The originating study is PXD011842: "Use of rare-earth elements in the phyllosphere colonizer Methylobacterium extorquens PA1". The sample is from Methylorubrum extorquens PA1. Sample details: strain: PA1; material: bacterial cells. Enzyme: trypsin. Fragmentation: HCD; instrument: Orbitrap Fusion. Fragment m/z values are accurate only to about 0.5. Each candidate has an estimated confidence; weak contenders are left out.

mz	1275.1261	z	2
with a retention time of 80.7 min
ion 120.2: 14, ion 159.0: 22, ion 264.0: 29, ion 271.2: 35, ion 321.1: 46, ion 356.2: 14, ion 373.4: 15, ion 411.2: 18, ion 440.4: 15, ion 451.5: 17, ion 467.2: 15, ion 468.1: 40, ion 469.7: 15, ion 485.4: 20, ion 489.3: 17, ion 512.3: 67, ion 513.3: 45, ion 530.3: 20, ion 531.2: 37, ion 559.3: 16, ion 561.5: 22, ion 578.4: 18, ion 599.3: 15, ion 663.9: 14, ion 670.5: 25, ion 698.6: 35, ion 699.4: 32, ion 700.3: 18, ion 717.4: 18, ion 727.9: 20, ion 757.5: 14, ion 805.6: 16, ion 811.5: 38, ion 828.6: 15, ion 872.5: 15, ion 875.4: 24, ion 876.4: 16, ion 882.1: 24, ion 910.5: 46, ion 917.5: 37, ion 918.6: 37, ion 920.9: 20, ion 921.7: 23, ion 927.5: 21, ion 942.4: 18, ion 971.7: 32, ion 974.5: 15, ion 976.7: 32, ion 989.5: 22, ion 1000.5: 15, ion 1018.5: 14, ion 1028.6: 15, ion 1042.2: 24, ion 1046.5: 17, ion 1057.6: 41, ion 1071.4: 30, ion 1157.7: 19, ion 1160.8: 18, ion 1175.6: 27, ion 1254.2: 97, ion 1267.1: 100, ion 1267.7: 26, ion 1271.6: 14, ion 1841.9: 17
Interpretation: (carb)-GYGFIQPDDGGKDVFVHISAVER
Match probability: 0.85
Alternatives: -
Chemical formula: C114H169N31O36; Backbone bonds with an ion: 10 of 22; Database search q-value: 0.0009
What each peak is:
  1267.1 precursor-NH3++
  321.1 b3+
  910.5 y8+
  1057.6 y9+
  468.1 b4+
  811.5 y7+
  264.0 b2+
  920.9 y17++
  872.5 y16++
  120.2 immonium F
  757.5 y14++
  1271.6 y11+
  1018.5 b9-H2O+